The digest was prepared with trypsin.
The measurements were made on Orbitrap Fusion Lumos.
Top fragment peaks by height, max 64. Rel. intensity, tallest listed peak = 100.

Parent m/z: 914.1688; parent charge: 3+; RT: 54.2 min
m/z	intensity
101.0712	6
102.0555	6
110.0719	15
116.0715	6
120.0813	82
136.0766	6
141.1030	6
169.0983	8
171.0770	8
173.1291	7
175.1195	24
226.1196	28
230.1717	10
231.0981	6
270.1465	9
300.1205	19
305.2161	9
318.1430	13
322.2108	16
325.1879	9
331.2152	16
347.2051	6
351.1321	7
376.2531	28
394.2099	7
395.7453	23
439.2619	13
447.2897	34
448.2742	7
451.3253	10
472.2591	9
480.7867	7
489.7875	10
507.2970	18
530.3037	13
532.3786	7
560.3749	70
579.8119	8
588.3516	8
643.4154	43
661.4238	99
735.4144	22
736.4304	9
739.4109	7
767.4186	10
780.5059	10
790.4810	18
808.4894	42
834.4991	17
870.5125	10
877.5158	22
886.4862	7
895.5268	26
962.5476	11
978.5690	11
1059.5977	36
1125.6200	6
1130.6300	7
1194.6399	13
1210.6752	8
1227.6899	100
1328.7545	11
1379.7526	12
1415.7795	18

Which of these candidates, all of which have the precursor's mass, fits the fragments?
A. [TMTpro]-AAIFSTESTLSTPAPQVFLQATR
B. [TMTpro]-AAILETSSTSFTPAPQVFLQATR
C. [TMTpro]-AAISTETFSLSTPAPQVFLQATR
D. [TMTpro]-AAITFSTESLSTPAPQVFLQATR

D.

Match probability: 0.99
Ions assigned: y1 175.12 | y3 347.21 | y5 588.35 | y6 735.41 | y7 834.50 | y8 962.55 | y9 1059.60 | y9++ 530.30 | y10 1130.63 | y11 1227.69 | y12 1328.75 | y13 1415.78 | b1 376.25 | b2 447.29 | b3 560.37 | b4 661.42 | b5 808.49 | b6 895.53 | b8 1125.62 | y11-NH3 1210.68 | b4-H2O 643.42 | b5-H2O 790.48 | b6-H2O 877.52 | b7-H2O 978.57 | b9-H2O 1194.64 | a3 532.38 | int PA-CO 141.10 | int PA 169.10 | int PQ 226.12 | int TE 231.10 | int TPA 270.15 | int PQV 325.19 | int PAPQ 394.21 | int PQVF 472.26 | immonium Q 101.07 | immonium E 102.06 | immonium F 120.08 | intact tag 305.22